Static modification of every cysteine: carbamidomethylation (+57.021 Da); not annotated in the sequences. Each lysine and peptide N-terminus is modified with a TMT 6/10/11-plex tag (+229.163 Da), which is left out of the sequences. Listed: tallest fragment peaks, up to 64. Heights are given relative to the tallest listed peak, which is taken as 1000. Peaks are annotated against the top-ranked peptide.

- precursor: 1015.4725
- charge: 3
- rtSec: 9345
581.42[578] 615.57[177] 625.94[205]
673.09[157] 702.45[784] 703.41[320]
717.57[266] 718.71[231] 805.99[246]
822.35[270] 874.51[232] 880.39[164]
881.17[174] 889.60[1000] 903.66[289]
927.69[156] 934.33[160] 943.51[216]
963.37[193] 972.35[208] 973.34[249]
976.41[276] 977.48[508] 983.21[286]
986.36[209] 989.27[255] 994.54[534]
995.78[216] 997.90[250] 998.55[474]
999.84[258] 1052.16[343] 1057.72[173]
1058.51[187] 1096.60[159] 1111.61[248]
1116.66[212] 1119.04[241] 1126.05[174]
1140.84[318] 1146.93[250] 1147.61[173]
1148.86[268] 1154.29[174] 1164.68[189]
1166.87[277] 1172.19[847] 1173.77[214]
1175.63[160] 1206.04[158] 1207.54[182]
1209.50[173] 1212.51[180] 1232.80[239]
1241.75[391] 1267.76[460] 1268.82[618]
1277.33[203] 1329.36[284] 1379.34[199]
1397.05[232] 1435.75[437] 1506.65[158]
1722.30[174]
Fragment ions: y17++ 889.60, y24++ 1172.19, b5 702.45, y5 581.42, y19++ 994.54, b12 1267.76, b28++ or b14 1435.75, b5 13C 703.41, b22++ 1140.84, precursor-H3PO4+++ 983.21, y8 822.35, b24++ 1232.80, b8 943.51, b10 1057.72
First choice: GGPFNPGSGGPLPASS[Phospho]PSSFDGPSPPDPR
Chance of being right: 30%
Lower-ranked matches: GGPFNPGSGGPLPASSPSSFDGPS[Phospho]PPDPR [25%]; GGPFNPGSGGPLPASSPSS[Phospho]FDGPSPPDPR [20%]; GGPFNPGSGGPLPASSPS[Phospho]SFDGPSPPDPR [10%]; none of these [15%]
The peaks do not settle the modification site.
Taxon: Mus musculus; Observed mass: 3043.396 Da

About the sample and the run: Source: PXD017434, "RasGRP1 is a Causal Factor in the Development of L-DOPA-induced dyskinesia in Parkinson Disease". This sample is of Mus musculus origin. Sample conditions: material: striatum; treatment: L-DOPA; extract: phosphopeptide enrichment (Fe-NTA). Protease: trypsin. The spectra come from Orbitrap Fusion, and fragmentation was by CID. Fragment masses are of low resolution, good to about 0.5 m/z.